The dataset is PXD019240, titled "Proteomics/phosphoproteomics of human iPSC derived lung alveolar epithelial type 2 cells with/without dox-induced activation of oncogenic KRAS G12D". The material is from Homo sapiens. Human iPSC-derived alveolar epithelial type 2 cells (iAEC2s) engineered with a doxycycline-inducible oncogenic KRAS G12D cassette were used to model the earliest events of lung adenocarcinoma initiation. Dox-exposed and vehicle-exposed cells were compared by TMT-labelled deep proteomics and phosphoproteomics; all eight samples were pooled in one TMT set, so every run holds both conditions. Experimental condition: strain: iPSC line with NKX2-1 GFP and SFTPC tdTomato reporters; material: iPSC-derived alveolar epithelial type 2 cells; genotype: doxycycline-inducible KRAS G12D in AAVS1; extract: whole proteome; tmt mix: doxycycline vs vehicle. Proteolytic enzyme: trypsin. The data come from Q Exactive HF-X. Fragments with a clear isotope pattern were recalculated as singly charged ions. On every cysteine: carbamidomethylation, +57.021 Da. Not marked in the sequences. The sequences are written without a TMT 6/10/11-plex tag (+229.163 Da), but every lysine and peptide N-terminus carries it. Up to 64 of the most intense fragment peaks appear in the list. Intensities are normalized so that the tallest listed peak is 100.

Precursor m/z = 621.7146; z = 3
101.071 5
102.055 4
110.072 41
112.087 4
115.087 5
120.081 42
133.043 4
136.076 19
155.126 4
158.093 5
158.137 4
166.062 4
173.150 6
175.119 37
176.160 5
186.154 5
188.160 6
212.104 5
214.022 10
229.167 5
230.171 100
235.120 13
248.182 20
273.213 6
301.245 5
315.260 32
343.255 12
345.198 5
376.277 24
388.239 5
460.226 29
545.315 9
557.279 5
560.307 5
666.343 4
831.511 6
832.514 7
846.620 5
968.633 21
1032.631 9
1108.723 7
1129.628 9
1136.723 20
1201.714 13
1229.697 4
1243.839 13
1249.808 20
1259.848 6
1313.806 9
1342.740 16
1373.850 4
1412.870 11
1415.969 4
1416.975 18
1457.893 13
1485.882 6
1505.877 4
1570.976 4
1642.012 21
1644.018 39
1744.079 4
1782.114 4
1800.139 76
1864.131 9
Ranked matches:
1. IM(+15.99)KANPALYVLR 90%
PTMs: oxidation on M2
Calculated monoisotopic mass: 1862.1218 Da
Explained intensity: 35%
Cleavages seen: 5 of 11
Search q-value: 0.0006
Protein: Pre-mRNA-processing-splicing factor 8 (PRPF8, Q6P2Q9)
Position in protein: 1733-1744
Protein's organism: Homo sapiens
Residues whose order the peaks leave open: K3-N5, P6-L8, Y9-L11
Ions assigned:
101.071 5 ?
102.055 4 ?
110.072 41 ?
112.087 4 imm. R-NH3
115.087 5 ?
120.081 42 ?
133.043 4 ?
136.076 19 imm. Y
155.126 4 ?
158.093 5 y1-NH3
158.137 4 ?
166.062 4 ?
173.150 6 ?
175.119 37 y1
176.160 5 ?
186.154 5 ?
188.160 6 ?
212.104 5 ?
214.022 10 ?
229.167 5 ?
230.171 100 tag ion
235.120 13 ?
248.182 20 ?
273.213 6 ?
301.245 5 ?
315.260 32 a1
343.255 12 b1
345.198 5 ?
376.277 24 ?
388.239 5 ?
460.226 29 ?
545.315 9 ?
557.279 5 ?
560.307 5 ?
666.343 4 ?
831.511 6 y7
832.514 7 ?
846.620 5 ?
968.633 21 b5-CH4SO
1032.631 9 b5
1108.723 7 ?
1129.628 9 ?
1136.723 20 b7-CH4SO
1201.714 13 ?
1229.697 4 ?
1243.839 13 ?
1249.808 20 b8-CH4SO
1259.848 6 ?
1313.806 9 b8
1342.740 16 ?
1373.850 4 y10
1412.870 11 b9-CH4SO
1415.969 4 ?
1416.975 18 ?
1457.893 13 ?
1485.882 6 ?
1505.877 4 ?
1570.976 4 ?
1642.012 21 ?
1644.018 39 ?
1744.079 4 ?
1782.114 4 ?
1800.139 76 ?
1864.131 9 ?